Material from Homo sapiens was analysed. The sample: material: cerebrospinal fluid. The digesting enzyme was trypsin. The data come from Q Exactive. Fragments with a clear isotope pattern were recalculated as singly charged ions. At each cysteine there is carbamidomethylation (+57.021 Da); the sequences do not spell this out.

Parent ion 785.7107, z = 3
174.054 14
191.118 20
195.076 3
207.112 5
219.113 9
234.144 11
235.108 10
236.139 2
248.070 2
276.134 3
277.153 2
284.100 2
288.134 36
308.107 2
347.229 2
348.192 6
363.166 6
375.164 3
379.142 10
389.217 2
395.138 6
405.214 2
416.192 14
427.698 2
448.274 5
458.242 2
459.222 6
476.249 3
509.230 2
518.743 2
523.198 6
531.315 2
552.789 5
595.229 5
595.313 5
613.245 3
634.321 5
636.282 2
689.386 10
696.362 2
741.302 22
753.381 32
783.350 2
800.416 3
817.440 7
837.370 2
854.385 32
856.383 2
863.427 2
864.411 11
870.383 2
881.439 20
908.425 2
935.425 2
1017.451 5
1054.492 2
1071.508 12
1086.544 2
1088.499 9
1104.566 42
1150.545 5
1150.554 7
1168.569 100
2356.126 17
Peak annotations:
| m/z | ion |
|---|---|
| 191.118 | a2 |
| 207.112 | SF-CO internal |
| 219.113 | b2 |
| 234.144 | y2 |
| 235.108 | SF internal |
| 248.070 | CS internal |
| 276.134 | FQ internal |
| 277.153 | IY internal |
| 288.134 | PW[Trp->Kynurenin] internal |
| 308.107 | FC internal |
| 347.229 | y3 |
| 348.192 | IYA internal |
| 363.166 | SFQ internal |
| 379.142 | b3 |
| 389.217 | FQI internal |
| 395.138 | FCS internal |
| 405.214 | QIY internal |
| 416.192 | PW[Trp->Kynurenin]Q internal |
| 448.274 | y4 |
| 458.242 | AVPW[Trp->Kynurenin] internal |
| 476.249 | SFQI internal |
| 523.198 | CSFQ internal |
| 531.315 | y5-CH4SO |
| 595.229 | b5-H2O |
| 595.313 | y5 |
| 613.245 | b5 |
| 634.321 | y11(2+) |
| 689.386 | y7-CH4SO |
| 696.362 | y6 |
| 741.302 | b6 |
| 753.381 | y7 |
| 817.440 | y8-CH4SO |
| 854.385 | b7 |
| 863.427 | y8-H2O |
| 864.411 | y8-NH3 |
| 881.439 | y8 |
| 1017.451 | b8 |
| 1054.492 | y9-NH3 |
| 1071.508 | y9 |
| 1104.566 | y10-CH4SO |
| 1150.554 | y10-H2O |
| 1168.569 | y10 |
Possible peptides:
1) AFCSFQIYAVPW[Trp->Kynurenin]QGTM[Oxidation]TLSK	90%
Precursor mass error: +1.2 ppm
Source protein: Cystatin-C (CST3, P01034)
Position in protein: 121-140
Protein's organism: Homo sapiens
Neutral mass: 2354.110 Da